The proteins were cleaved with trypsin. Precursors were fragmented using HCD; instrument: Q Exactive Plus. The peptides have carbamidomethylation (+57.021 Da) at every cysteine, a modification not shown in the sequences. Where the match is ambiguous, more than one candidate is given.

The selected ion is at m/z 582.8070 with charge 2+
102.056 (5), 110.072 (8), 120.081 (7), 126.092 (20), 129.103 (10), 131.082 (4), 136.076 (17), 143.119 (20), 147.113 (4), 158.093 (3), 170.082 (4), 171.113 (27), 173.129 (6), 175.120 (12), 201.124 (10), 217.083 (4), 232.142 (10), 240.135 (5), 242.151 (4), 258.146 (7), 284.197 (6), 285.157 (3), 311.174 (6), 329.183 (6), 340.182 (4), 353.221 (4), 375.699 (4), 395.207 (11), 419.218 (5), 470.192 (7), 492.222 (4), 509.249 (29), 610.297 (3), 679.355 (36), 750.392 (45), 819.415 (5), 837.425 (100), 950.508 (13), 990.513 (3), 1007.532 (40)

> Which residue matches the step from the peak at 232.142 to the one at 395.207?
With a residue mass of 163.063, tyrosine (Y) matches the gap of 163.065.

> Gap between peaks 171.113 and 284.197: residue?
Here the gap is 113.084, a match for leucine or isoleucine (L/I) with its residue mass of 113.084.

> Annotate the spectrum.
175.120 [y1], 232.142 [y2], 395.207 [y3], 509.249 [y4], 171.113 [b2], 284.197 [b3], 158.093 [y1-NH3], 492.222 [y4-NH3], 353.221 [b4-H2O], 143.119 [a2], 240.135 [internal GLS-H2O], 258.146 [internal GLS], 329.183 [internal GLSA], 136.076 [immonium Y]

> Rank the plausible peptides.
1. LGLSAK(mal)NYGR, 99%

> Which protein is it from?
Ribulose bisphosphate carboxylase large chain (rbcL, P00874), residues 178 to 187 (shared; other genes: 6).

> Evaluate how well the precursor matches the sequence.
m/z (calc) = 582.8040; error = +5.1 ppm.